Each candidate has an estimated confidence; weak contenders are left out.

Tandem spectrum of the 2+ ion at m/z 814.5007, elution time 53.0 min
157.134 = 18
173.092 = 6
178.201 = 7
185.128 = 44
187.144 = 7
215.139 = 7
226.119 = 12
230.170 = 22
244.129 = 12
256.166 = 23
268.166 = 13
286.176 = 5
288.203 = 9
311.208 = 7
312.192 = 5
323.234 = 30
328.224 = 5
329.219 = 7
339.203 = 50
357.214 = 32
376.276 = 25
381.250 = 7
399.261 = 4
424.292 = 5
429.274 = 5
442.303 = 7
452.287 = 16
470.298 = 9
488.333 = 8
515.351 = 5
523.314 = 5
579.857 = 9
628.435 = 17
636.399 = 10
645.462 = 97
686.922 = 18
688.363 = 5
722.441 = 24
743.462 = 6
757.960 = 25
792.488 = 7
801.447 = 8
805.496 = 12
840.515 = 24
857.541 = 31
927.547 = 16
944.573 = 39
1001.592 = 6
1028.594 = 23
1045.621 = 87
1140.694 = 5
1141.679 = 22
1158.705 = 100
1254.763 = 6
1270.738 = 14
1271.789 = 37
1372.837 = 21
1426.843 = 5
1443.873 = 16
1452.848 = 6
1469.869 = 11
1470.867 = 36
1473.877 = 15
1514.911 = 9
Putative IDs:
1) IAATILTSPDLRK[TMT6plex], secure, 99%
Modified residues: a TMT 6/10/11-plex tag on K13
Formula: C70[13C]4H131N18[15N]O21
Precursor error: -0.2 ppm
Matched intensity: 84%
Species: Mus musculus
Fragment assignments: 376.28 = y1 | 645.46 = y3 | 857.54 = y5 | 944.57 = y6 | 1045.62 = y7 | 523.31 = y7++ | 1158.71 = y8 | 579.86 = y8++ | 1271.79 = y9 | 636.40 = y9++ | 1372.84 = y10 | 686.92 = y10++ | 1443.87 = y11 | 722.44 = y11++ | 1514.91 = y12 | 757.96 = y12++ | 185.13 = b2 | 256.17 = b3 | 357.21 = b4 | 470.30 = b5 | 515.35 = y2-NH3 | 628.44 = y3-NH3 | 743.46 = y4-NH3 | 840.52 = y5-NH3 | 927.55 = y6-NH3 | 1028.59 = y7-NH3 | 1140.69 = y8-H2O | 1141.68 = y8-NH3 | 1254.76 = y9-NH3 | 1426.84 = y11-NH3 | 339.20 = b4-H2O | 452.29 = b5-H2O | 157.13 = a2 | 329.22 = a4 | 442.30 = a5 | 805.50 = prec-H2O++ | 173.09 = int(AT) | 187.14 = int(TI-CO) | 215.14 = int(TI) | 226.12 = int(AAT-H2O) | 244.13 = int(AAT) | 268.17 = int(ATI-H2O) | 286.18 = int(ATI) | 328.22 = int(TIL) | 399.26 = int(ATIL) | 429.27 = int(TILT) | 230.17 = whole tag

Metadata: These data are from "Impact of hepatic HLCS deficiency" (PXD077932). Sample from Mus musculus. Sample conditions: run type: fraction series; material: liver; genotype: Hlcs floxed; time: 24 h fasted; tmt mix: eGFP-injected control and iCre-injected Hlcs liver knockout; fraction: 6. Digestion enzyme: trypsin. Mass spectrometer Orbitrap Fusion Lumos, fragmentation HCD.